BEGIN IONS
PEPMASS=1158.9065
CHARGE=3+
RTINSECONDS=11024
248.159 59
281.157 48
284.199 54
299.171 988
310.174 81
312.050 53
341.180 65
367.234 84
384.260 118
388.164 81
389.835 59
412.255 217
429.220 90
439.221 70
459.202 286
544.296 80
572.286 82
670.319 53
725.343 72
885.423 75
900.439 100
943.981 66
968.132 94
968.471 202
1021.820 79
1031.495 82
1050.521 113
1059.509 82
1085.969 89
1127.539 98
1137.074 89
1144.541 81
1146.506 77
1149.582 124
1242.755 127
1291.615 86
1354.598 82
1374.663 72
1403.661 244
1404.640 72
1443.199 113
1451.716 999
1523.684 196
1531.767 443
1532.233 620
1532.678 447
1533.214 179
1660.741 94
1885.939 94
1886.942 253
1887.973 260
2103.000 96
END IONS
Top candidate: LNAIC[+57.0215]PGFVNTAILESIEKEENMGQYIEYK picked at isotope +1
Match confidence: 85%
Theoretical neutral mass: 3472.6894 Da
Matched intensity: 41%
Observed mass: 3473.698 Da (M+1 peak)
What each peak is: y25^2+ 1451.716, b3 299.171, internal-NAIC[+57.0215] 459.202, b4 412.255, a4 384.260, y25-NH3^2+ 1443.199, y7 900.439, y9-H2O 1127.539, y17 2103.000, y13 1660.741, y8 1031.495, b5 572.286, y2 310.174, y23^2+ 1374.663, y3 439.221, b3-H2O 281.157

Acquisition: Species sampled: Homo sapiens. Sample conditions: material: colon mucosal biopsy (sigmoid colon); clinical group: healthy; treatment: RNAlater; time: 0 min before stabilization; method: label-free nanoLC-MS/MS, Q Exactive Plus, positive HCD. The sample was digested using trypsin. Fragmentation method: HCD.